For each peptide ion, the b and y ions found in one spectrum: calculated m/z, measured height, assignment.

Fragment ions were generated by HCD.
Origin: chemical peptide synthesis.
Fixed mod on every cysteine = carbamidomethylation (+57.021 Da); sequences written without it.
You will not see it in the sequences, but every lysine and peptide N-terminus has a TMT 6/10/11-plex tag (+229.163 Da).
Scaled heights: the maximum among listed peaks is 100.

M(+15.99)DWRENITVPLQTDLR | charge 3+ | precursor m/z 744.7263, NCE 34
175.1190 / 11 [y1]
288.2030 / 100 [y2]
417.7101 / 1 [b4^2]
421.7402 / 4 [y7^2]
492.2325 / 15 [b2]
504.2776 / 1 [y4]
539.2529 / 2 [b6^2]
595.7949 / 1 [b7^2]
632.3362 / 3 [y5]
646.3188 / 4 [b8^2]
695.8530 / 7 [b9^2]
800.9214 / 1 [b11^2]
842.4730 / 14 [y7]
864.9507 / 1 [b12^2]
870.9732 / 33 [y14^2]
928.4867 / 2 [y15^2]
972.9880 / 7 [b14^2]
1042.5891 / 3 [y9]

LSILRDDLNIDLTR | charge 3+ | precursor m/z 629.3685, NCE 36
175.1190 / 100 [y1]
276.1666 / 8 [y2]
343.2543 / 19 [b1]
389.2507 / 91 [y3]
406.7814 / 9 [b5^2]
430.2863 / 3 [b2]
464.2949 / 18 [b6^2]
504.2776 / 18 [y4]
521.8083 / 69 [b7^2]
543.3704 / 30 [b3]
578.3504 / 8 [b8^2]
617.3617 / 14 [y5]
635.3718 / 36 [b9^2]
656.4544 / 15 [b4]
691.9139 / 8 [b10^2]
731.4046 / 16 [y6]
749.4274 / 91 [b11^2]
772.4255 / 12 [y13^2]
805.9694 / 8 [b12^2]
844.4887 / 35 [y7]
856.4932 / 9 [b13^2]
959.5156 / 9 [y8]
1074.5426 / 8 [y9]
1343.7278 / 3 [y11]

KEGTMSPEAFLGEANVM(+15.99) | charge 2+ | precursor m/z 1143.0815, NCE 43
166.0532 / 32 [y1]
265.1216 / 19 [y2]
379.1646 / 2 [y3]
450.2017 / 1 [y4]
587.4281 / 21 [b1]
659.8575 / 100 [b8^2]
695.3760 / 66 [b9^2]
716.4707 / 12 [b2]
768.9103 / 17 [b10^2]
773.4922 / 7 [b3]
825.4523 / 2 [b11^2]
853.9630 / 3 [b12^2]
874.5399 / 15 [b4]
918.4843 / 1 [b13^2]
1005.5803 / 14 [b5]
1092.6123 / 15 [b6]
1189.6652 / 1 [b7]
1318.7078 / 9 [b8]
1389.7449 / 5 [b9]

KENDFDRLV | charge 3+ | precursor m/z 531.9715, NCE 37
118.0863 / 7 [y1]
231.1703 / 9 [y2]
294.2177 / 10 [b1^2]
358.7390 / 22 [b2^2]
387.2714 / 41 [y3]
415.7604 / 10 [b3^2]
473.2739 / 100 [b4^2]
502.2984 / 2 [y4]
546.8081 / 20 [b5^2]
604.3216 / 80 [b6^2]
649.3668 / 38 [y5]
764.3937 / 4 [y6]
878.4366 / 9 [y7]
1007.4792 / 6 [y8]

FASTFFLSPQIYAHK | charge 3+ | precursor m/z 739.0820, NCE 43
257.1710 / 34 [y2^2]
292.6895 / 9 [y3^2]
374.2212 / 6 [y4^2]
376.2757 / 100 [y1]
377.2386 / 20 [b1]
430.7632 / 2 [y5^2]
448.2757 / 20 [b2]
513.3347 / 71 [y2]
535.3077 / 25 [b3]
543.3189 / 4 [y7^2]
584.3718 / 45 [y3]
636.3555 / 62 [b4]
747.4351 / 35 [y4]
783.4238 / 83 [b5]
860.5192 / 11 [y5]
930.4922 / 42 [b6]
988.5778 / 2 [y6]
1043.5763 / 11 [b7]
1085.6305 / 4 [y7]
1130.6084 / 8 [b8]

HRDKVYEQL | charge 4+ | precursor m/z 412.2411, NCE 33
132.1019 / 14 [y1]
260.1605 / 1 [y2]
262.1688 / 1 [b2^2]
319.6822 / 4 [b3^2]
332.5432 / 9 [b4^3]
365.5660 / 47 [b5^3]
367.2291 / 7 [b1]
419.9204 / 66 [b6^3]
462.9347 / 100 [b7^3]
498.3112 / 1 [b4^2]
505.6208 / 44 [b8^3]
547.8454 / 2 [b5^2]
629.3770 / 1 [b6^2]
693.8983 / 5 [b7^2]

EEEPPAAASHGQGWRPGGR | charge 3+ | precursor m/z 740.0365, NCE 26
175.1190 / 30 [y1]
359.2128 / 30 [b1]
386.2146 / 60 [y4]
488.2554 / 30 [b2]
554.2814 / 10 [y10^2]
617.2980 / 100 [b3]
714.3508 / 20 [b4]
717.3466 / 10 [b12^2]
752.8795 / 20 [y15^2]
801.4058 / 100 [y16^2]
865.9271 / 20 [y17^2]
882.4406 / 20 [b6]
916.9475 / 20 [b15^2]
930.4484 / 20 [y18^2]
953.4777 / 60 [b7]
1022.4954 / 20 [b18^2]
1024.5149 / 20 [b8]
1111.5469 / 20 [b9]

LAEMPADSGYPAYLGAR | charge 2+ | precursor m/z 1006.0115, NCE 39
175.1190 / 16 [y1]
303.1775 / 4 [y3]
343.2543 / 45 [b1]
414.2914 / 40 [b2]
416.2616 / 6 [y4]
543.3340 / 100 [b3]
579.3250 / 4 [y5]
674.3745 / 37 [b4]
747.4148 / 18 [y7]
842.4644 / 3 [b6]
910.4781 / 4 [y8]
957.4913 / 16 [b7]
967.4996 / 7 [y9]
1054.5316 / 66 [y10]
1101.5448 / 11 [b9]
1169.5586 / 7 [y11]
1240.5957 / 4 [y12]
1264.6082 / 9 [b10]
1337.6484 / 40 [y13]
1468.6890 / 12 [y14]
1597.7316 / 5 [y15]
1668.7687 / 9 [y16]

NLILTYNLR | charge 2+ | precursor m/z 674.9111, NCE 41
175.1190 / 82 [y1]
288.2030 / 15 [y2]
344.2131 / 96 [b1]
402.2459 / 8 [y3]
457.2972 / 100 [b2]
565.3093 / 12 [y4]
570.3813 / 90 [b3]
666.3569 / 15 [y5]
683.4653 / 52 [b4]
779.4410 / 24 [y6]
784.5130 / 34 [b5]
892.5251 / 19 [y7]
947.5764 / 5 [b6]
1005.6091 / 13 [y8]
1061.6193 / 7 [b7]

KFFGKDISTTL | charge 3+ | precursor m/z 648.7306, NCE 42
132.1019 / 35 [y1]
233.1496 / 70 [y2]
294.2177 / 57 [b1^2]
367.7519 / 35 [b2^2]
441.2861 / 26 [b3^2]
469.7968 / 9 [b4^2]
587.4281 / 30 [b1]
705.9393 / 100 [b6^2]
734.4965 / 9 [b2]
762.4813 / 13 [b7^2]
805.9973 / 22 [b8^2]
856.5211 / 4 [b9^2]
881.5649 / 4 [b3]
938.5864 / 4 [b4]
1063.6196 / 9 [y8]
1210.6881 / 9 [y9]
1357.7565 / 9 [y10]

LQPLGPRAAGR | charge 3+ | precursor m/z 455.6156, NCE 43
175.1190 / 22 [y1]
232.1404 / 4 [y2]
303.1775 / 7 [y3]
314.1879 / 6 [y6^2]
342.6986 / 5 [y7^2]
343.2543 / 38 [b1]
374.2146 / 18 [y4]
399.2407 / 1 [y8^2]
447.7670 / 19 [y9^2]
471.3128 / 100 [b2]
511.7963 / 7 [y10^2]
567.3533 / 3 [b9^2]
595.8640 / 3 [b10^2]
681.4497 / 4 [b4]
684.3900 / 1 [y7]
894.5268 / 4 [y9]